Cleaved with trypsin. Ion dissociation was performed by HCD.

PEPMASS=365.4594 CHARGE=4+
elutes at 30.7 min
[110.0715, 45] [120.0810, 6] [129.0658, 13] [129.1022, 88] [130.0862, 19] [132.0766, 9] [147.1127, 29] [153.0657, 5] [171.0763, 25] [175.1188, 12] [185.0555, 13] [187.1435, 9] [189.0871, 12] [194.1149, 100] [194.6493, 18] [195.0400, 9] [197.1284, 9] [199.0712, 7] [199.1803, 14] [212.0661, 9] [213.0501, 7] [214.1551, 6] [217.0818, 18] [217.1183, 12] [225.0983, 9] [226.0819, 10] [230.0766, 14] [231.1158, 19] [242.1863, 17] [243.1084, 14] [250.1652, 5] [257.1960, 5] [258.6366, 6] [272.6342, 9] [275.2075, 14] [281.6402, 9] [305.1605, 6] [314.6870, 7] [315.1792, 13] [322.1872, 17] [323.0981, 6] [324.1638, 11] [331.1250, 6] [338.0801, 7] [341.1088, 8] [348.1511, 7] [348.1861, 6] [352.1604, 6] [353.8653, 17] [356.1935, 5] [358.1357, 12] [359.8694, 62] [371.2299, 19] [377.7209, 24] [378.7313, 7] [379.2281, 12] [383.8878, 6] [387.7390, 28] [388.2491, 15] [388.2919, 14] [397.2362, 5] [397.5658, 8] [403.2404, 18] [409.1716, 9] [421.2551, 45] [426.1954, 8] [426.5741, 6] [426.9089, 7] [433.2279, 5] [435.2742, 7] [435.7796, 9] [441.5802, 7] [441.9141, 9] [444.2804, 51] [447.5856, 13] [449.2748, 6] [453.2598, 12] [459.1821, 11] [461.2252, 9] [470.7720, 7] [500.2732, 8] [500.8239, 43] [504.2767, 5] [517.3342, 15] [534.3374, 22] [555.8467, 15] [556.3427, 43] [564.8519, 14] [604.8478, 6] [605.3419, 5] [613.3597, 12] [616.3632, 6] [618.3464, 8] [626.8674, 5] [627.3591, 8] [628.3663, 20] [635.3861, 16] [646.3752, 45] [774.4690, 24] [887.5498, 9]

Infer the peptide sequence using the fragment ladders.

Precursor (4+) at m/z 365.4594: neutral mass 1457.808 Da.

The y series goes from the C-terminus, and its starting value is water plus a proton (19.018):
y1 147.1127: +128.0949 = K
y2 275.2075: +128.0948 = K
y3 388.2919: +113.0844 = L/I
y4 517.3342: +129.0423 = E
y5 646.3752: +129.0410 = E
y6 774.4690: +128.0938 = K
y7 887.5498: +113.0808 = L/I
Beyond the last y ion, up to the whole peptide (MH+): 571.27 = a stretch of undetermined residues

Starting from a proton (1.007), the b series reads from the N-terminus:
b2 217.0818: +216.0745 = a mass that would fit D + T, or E + S
b3 331.1250: +114.0432 = N
b4 459.1821: +128.0571 = Q

From b 459.1821, y 887.5498 and the neutral mass: 113.09 = L/I

Together the steps give [216.0745 Da]NQLLKEELKK, with each open stretch written as its mass. Any L could be I.

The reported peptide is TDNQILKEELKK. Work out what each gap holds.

216.0745: TD, 216.075 by calculation
Calculated mass 1457.809 Da; observed 1457.808 Da.

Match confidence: confident
Fragment assignments: y1-H2O at 129.1022 | y7++ at 444.2804 | y5 at 646.3752 | y8++ at 500.8239 | y9-NH3++ at 556.3427 | y1 at 147.1127 | y6++ at 387.7390 | y6 at 774.4690 | y5-H2O at 628.3663 | y1-NH3 at 130.0862 | internal LKE at 371.2299 | y3++ at 194.6493 | b2 at 217.0818 | y4 at 517.3342 | y9-H2O++ at 555.8467 | y3 at 388.2919 | y9++ at 564.8519 | y2 at 275.2075 | y5-NH3++ at 315.1792 | y10-NH3++ at 613.3597 | y11+++ at 453.2598 | y6-NH3++ at 379.2281 | a2 at 189.0871 | internal DNQ at 358.1357 | b4 at 459.1821 | y7 at 887.5498 | internal LKEE at 500.2732 | y6-H2O++ at 378.7313 | b2-H2O at 199.0712 | y5-H2O++ at 314.6870 | y7-H2O++ at 435.2742 | b3 at 331.1250 | internal NQI at 356.1935 | y4-H2O++ at 250.1652 | y2-H2O at 257.1960